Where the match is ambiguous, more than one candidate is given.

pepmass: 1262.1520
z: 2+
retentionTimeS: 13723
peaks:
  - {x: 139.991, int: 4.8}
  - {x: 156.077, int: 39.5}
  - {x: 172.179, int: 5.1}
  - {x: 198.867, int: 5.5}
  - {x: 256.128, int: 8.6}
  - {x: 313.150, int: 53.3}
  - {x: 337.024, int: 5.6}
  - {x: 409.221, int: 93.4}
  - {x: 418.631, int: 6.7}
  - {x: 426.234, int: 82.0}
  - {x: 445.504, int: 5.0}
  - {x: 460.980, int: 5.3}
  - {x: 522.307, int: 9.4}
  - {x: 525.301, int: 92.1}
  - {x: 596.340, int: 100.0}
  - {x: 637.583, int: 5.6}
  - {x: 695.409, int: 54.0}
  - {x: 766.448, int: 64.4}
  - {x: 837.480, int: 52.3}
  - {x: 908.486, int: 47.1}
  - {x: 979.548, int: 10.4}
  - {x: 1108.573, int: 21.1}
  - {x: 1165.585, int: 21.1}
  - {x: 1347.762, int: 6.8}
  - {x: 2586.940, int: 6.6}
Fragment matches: 156.077 (y1) | 409.221 (y4) | 522.307 (y5) | 1108.573 (y12) | 1165.585 (y13) | 256.128 (b3) | 313.150 (b4) | 426.234 (b5) | 525.301 (b6) | 596.340 (b7) | 695.409 (b8) | 766.448 (b9) | 837.480 (b10) | 979.548 (b12)
Proposed sequence: [Acetyl]-AAAGLVAVAAAAEYSGTVASGGNLPGVH
Estimated confidence: very strong
Alternatives: none in contention
Mods: acetylation on the N-terminus
Mass error: +5.1 ppm
Protein's organism: Homo sapiens

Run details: Material from Homo sapiens was analysed. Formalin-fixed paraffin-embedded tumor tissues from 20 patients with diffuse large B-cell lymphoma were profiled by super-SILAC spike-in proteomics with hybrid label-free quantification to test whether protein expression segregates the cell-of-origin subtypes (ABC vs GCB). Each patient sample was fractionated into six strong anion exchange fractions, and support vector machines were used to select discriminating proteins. Recorded for this sample: material: formalin-fixed paraffin-embedded tumor tissue; clinical group: diffuse large B-cell lymphoma; mixed: patient tumor and super-SILAC cell line standard; extract: tryptic peptides, strong anion exchange fractionation. Fragmentation: HCD.